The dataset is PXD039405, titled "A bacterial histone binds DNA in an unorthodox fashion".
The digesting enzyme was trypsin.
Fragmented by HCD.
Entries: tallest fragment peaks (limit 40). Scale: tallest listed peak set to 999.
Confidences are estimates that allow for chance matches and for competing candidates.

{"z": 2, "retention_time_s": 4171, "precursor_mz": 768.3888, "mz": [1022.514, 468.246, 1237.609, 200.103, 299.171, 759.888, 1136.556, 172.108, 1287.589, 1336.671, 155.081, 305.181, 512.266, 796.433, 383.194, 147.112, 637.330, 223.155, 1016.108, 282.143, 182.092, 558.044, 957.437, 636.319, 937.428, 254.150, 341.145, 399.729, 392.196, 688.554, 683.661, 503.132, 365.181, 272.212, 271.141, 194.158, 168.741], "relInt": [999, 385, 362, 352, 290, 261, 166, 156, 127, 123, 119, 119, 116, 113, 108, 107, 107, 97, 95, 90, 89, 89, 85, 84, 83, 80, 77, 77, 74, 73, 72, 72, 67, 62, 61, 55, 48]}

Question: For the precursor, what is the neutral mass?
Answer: 1534.763 Da, i.e. (m/z − 1.00728) × 2.

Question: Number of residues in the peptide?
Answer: Length: 14 residues.

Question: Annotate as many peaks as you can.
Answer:
147.11,y(1)+ +K
305.18,y(3)+ +SA
468.25,y(4)+ +Y
1022.51,y(9)+
1136.56,y(10)+ +N
1237.61,y(11)+ +T
1336.67,y(12)+ +V
200.10,b(2)+ +QA
299.17,b(3)+ +V
182.09,b(2)-H2O+
282.14,b(3)-NH3+
383.19,b(4)-NH3+
937.43,b(9)-H2O+
172.11,a(2)+
341.15,int NPE

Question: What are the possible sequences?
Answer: {"QAVTNPENTIYSAK": "99%"}

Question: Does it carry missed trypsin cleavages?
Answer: No missed sites.

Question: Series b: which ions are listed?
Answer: b2 and b3.